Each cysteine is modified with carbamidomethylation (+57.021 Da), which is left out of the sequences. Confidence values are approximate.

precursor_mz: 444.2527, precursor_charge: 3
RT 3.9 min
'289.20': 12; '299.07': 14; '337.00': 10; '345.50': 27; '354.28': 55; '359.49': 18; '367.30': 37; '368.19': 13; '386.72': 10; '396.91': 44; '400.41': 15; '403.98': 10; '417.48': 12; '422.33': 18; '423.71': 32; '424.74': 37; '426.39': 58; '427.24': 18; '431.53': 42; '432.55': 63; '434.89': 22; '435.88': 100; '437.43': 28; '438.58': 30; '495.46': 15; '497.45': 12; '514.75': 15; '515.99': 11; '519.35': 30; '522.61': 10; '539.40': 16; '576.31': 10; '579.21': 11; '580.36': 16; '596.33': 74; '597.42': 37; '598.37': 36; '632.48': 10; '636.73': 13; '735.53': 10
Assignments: 289.20 = y2 | 426.39 = y3 | 539.40 = y4 | 596.33 = y5 | 367.30 = y6++ | 497.45 = b4 | 735.53 = b6 | 396.91 = b7++ | 438.58 = prec-H2O+++ | 427.24 = y3 isotope | 597.42 = y5 isotope
Possible sequences:
  RLLNTHGIHNR | 99%
Mods: none
Explained intensity: 33%
Backbone bonds with an ion: 6 of 10
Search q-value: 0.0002
Organism: Trypanosoma brucei

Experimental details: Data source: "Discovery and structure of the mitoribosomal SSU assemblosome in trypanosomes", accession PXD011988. Sample organism: Trypanosoma brucei brucei TREU927. Conditions of this sample: strain: TREU927; material: affinity-purified mitoribosomal small subunit assembly intermediate. The protease used was trypsin. Data acquired on LTQ Orbitrap Elite. Fragments were measured at unit resolution, so match them within 0.5 m/z.